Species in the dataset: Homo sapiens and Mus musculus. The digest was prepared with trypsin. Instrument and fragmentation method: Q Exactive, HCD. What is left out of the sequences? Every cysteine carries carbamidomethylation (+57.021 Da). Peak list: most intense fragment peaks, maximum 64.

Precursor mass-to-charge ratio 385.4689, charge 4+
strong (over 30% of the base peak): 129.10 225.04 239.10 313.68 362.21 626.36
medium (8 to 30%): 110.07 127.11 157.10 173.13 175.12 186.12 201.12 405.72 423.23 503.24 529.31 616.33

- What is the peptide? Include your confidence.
  GKSETILSPPPEKR (99%)

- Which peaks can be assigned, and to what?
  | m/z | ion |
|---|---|
| 173.13 | internal LS-CO |
| 175.12 | y1+ |
| 186.12 | b2+ |
| 201.12 | internal LS |
| 313.68 | y5++ |
| 362.21 | y6++ |
| 405.72 | y7++ |
| 503.24 | b5+ |
| 529.31 | y4+ |
| 616.33 | b6+ |
| 626.36 | y5+ |

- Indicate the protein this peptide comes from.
  Core histone macro-H2A.2 (MACROH2A2, Q9P0M6, Homo sapiens), residues 122 to 135; it is shared, with other genes numbering 1.